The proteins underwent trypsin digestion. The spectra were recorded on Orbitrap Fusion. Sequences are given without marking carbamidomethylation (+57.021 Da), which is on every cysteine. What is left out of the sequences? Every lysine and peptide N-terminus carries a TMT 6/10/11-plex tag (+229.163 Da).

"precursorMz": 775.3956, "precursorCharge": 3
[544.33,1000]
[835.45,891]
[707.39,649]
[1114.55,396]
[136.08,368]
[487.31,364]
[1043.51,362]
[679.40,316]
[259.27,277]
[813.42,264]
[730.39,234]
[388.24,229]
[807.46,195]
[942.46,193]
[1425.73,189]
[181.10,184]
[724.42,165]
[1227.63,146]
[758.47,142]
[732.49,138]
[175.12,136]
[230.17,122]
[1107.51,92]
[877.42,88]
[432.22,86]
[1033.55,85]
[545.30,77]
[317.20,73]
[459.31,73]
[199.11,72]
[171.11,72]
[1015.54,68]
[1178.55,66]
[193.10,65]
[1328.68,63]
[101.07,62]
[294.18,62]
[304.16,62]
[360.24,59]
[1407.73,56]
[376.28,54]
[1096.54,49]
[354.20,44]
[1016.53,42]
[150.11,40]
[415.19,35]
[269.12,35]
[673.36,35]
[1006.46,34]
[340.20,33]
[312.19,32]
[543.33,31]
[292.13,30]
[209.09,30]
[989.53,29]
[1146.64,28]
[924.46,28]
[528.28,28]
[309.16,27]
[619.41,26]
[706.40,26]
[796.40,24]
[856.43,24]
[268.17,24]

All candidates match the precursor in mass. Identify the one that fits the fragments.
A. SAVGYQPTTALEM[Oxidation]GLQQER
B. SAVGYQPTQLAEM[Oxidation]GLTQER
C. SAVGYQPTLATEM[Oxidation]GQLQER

C, sequence SAVGYQPTLATEM[Oxidation]GQLQER.

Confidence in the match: 0.99
Matched peaks: b4 = 544.33, b6 = 835.45, b5 = 707.39, y10-CH4SO = 1114.55, imm(Y) = 136.08, b3 = 487.31, y9-CH4SO = 1043.51, a5 = 679.40, y7-CH4SO = 813.42, y6 = 730.39, b2 = 388.24, a6 = 807.46, y8-CH4SO = 942.46, y13-CH4SO = 1425.73, int PT-H2O = 181.10, y11-CH4SO = 1227.63, y1 = 175.12, tag ion = 230.17, y9 = 1107.51, y7 = 877.42, y3 = 432.22, b8 = 1033.55, y4 = 545.30, b1 = 317.20, a3 = 459.31, int PT = 199.11, int AV = 171.11, b8-H2O = 1015.54, y10 = 1178.55, y12-CH4SO = 1328.68, imm(Q) = 101.07, int PTL-H2O = 294.18, y2 = 304.16, a2 = 360.24, b8-NH3 = 1016.53, y3-NH3 = 415.19, y5 = 673.36, y8 = 1006.46, int PTL = 312.19, int YQ = 292.13, b9 = 1146.64, y4-NH3 = 528.28